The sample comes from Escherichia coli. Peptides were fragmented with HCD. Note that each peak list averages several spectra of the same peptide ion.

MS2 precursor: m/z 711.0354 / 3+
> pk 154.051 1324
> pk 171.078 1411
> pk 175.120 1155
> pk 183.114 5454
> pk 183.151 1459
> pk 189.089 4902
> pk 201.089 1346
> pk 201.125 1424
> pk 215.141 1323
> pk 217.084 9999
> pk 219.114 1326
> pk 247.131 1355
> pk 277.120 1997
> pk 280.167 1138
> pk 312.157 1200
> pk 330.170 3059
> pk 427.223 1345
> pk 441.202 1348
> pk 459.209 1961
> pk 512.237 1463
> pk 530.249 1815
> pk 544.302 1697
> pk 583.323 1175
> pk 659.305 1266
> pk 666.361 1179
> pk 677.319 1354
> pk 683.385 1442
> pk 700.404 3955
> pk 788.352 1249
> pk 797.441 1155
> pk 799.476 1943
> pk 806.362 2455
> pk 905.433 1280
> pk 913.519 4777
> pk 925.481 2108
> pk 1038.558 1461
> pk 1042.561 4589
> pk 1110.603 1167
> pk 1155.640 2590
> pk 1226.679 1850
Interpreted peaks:
y(2) +EV 247.131
y(5) +PTV 544.302
y(6) +R 700.404
y(7) +V 799.476
y(8) +N 913.519
y(9) +E 1042.561
y(10) +L 1155.640
y(11) +A 1226.679
b(2) +SE 217.084
b(3) +L 330.170
b(4) +E 459.209
b(5) +A 530.249
b(6) +F 677.319
b(7) +E 806.362
b(8) +V 905.433
b(3)-18 312.157
b(4)-18 441.202
b(5)-18 512.237
b(6)-18 659.305
b(7)-18 788.352
a(2) 189.089
TV-18 internal 183.114
EA internal 201.089
TV internal 201.125
AF internal 219.114
FE internal 277.120
PTVE internal 427.223
What it could be: {"SELEAFEVALENVRPTVEV": "99%"}
Chemical formula: C94H151N23O33; Calculated mass: 2130.0845 Da; Explained intensity: 80%; Backbone bonds with an ion: 14 of 18; Protein: Small ribosomal subunit protein uS7 (rpsG, P02359); Species: Escherichia coli; Stretches of unproven order: S1-E2, P15-V17, E18-V19